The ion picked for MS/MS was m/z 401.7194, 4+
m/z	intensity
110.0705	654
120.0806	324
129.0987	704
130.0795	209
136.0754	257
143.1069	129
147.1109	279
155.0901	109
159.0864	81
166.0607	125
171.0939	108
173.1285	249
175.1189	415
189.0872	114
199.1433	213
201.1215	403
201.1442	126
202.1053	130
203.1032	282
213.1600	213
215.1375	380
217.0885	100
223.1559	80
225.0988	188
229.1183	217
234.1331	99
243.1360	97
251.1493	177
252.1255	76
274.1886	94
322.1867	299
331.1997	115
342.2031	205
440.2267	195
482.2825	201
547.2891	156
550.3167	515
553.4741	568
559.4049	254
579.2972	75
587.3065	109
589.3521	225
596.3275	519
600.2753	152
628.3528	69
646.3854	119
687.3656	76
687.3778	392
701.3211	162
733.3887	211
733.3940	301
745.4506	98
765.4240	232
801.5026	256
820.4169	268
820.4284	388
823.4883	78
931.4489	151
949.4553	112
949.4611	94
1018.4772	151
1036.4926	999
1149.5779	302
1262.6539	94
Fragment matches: Imm-H 110.0705 | y1 175.1189 | b2 213.1600 | y2 274.1886 | b3 342.2031 | y4 482.2825 | y5-NH3 579.2972 | y5 596.3275 | y6 733.3887 | y7 820.4169 | y8-H2O 931.4489 | y8 949.4611 | y9-H2O 1018.4772 | y9 1036.4926 | y10 1149.5779 | y11 1262.6539
Best candidate: IVELLSESHNAHVR (99%)
Formula: C69H114N22O22
Explained intensity: 31%
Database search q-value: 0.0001

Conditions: The digestion used trypsin.